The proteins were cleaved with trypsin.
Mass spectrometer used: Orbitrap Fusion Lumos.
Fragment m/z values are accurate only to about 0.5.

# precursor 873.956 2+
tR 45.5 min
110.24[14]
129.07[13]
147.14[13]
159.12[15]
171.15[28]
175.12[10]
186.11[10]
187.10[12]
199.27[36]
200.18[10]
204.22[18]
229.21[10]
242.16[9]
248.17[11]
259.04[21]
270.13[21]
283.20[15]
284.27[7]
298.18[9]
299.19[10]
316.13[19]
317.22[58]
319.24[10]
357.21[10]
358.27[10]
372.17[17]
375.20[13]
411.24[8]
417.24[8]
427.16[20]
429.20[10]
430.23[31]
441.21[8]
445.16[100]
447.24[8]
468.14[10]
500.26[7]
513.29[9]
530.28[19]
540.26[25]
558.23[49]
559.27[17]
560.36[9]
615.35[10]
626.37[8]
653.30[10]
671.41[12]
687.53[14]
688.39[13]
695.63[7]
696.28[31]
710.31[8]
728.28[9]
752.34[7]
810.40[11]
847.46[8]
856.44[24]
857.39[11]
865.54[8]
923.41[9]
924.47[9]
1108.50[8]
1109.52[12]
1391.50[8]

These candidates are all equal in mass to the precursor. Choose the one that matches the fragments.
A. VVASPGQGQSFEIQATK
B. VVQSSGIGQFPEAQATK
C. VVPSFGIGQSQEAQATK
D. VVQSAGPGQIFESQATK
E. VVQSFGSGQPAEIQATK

VVASPGQGQSFEIQATK, labeled A. Matched b and y ions by option: 12 for A, 9 for B, 6 for C, 9 for D and 8 for E.

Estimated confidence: very strong
Fragment matches: b2 199.27 | y4-NH3 430.23 | b8 696.28 | a2 171.15 | b3 270.13 | y1 147.14 | y1-H2O 129.07 | y6-H2O 671.41 | y2 248.17 | y3 319.24 | y4-H2O 429.20 | b4 357.21 | y8 923.41 | a3 242.16 | y4 447.24 | y10 1108.50